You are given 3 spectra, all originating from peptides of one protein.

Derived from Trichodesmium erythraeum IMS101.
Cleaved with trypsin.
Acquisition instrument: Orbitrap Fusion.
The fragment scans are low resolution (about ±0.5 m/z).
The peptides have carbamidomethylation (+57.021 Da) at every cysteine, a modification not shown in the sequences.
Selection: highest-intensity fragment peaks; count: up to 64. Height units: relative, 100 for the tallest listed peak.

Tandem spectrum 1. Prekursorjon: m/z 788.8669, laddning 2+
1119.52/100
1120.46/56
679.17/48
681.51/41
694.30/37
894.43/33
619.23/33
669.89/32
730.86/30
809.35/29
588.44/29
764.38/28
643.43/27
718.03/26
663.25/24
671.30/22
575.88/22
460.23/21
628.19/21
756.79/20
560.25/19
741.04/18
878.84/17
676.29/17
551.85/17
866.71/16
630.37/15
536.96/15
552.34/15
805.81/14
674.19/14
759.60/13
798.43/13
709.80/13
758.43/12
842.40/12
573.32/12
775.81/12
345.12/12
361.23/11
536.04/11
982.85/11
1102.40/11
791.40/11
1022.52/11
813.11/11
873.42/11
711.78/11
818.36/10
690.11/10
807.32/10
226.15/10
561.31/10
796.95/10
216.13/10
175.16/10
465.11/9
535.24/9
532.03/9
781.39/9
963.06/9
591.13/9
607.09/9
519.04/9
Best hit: LSAGEPQSMTDVEGR [99%]
Ion assignments:
* 175.16 = y1
* 361.23 = y3
* 460.23 = y4
* 676.29 = y6
* 807.32 = y7
* 894.43 = y8
* 1022.52 = y9
* 1119.52 = y10
* 560.25 = y10++
* 1120.46 = y10 13C

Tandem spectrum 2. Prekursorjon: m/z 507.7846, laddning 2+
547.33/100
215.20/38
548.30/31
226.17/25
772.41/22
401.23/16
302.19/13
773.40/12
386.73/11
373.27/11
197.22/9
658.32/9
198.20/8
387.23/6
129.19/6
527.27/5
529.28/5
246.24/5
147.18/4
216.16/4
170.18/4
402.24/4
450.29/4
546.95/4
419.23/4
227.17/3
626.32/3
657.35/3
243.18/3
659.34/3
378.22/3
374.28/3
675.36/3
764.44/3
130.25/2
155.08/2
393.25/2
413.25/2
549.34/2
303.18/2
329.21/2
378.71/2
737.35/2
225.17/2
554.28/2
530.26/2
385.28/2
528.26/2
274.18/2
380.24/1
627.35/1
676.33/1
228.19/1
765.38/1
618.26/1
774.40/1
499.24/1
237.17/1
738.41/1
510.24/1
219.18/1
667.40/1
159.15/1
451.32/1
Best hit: EIPQPGFVK [99%]
Ion assignments:
* 147.18 = y1
* 246.24 = y2
* 393.25 = y3
* 547.33 = y5
* 675.36 = y6
* 772.41 = y7
* 386.73 = y7++
* 243.18 = b2
* 129.19 = y1-H2O
* 529.28 = y5-H2O
* 657.35 = y6-H2O
* 658.32 = y6-NH3
* 215.20 = a2
* 548.30 = y5 13C
* 659.34 = y6-NH3 13C
* 676.33 = y6 13C
* 773.40 = y7 13C

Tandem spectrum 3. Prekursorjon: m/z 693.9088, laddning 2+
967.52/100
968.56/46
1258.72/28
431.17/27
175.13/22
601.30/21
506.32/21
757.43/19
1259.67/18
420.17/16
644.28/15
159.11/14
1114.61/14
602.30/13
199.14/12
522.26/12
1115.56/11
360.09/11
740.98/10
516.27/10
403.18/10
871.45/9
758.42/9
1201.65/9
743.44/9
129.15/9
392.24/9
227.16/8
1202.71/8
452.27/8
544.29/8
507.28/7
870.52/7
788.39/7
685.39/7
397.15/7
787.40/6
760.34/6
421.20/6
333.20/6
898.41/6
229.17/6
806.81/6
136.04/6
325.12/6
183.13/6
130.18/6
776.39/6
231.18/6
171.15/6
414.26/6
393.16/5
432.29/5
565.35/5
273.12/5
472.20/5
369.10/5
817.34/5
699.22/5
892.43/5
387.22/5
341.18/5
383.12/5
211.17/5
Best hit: KGSFPLLQILDR [99%]
Ion assignments:
* 175.13 = y1
* 516.27 = y4
* 644.28 = y5
* 757.43 = y6
* 870.52 = y7
* 967.52 = y8
* 1114.61 = y9
* 1201.65 = y10
* 601.30 = y10++
* 1258.72 = y11
* 420.17 = b4
* 743.44 = b7
* 871.45 = b8
* 392.24 = a4
* 403.18 = y3 or b4-NH3
* 421.20 = b4 13C
* 758.42 = y6 13C
* 968.56 = y8 13C
* 1115.56 = y9 13C
* 1202.71 = y10 13C
* 1259.67 = y11 13C

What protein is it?
Cna B-type (Tery_3498, Q10YT6).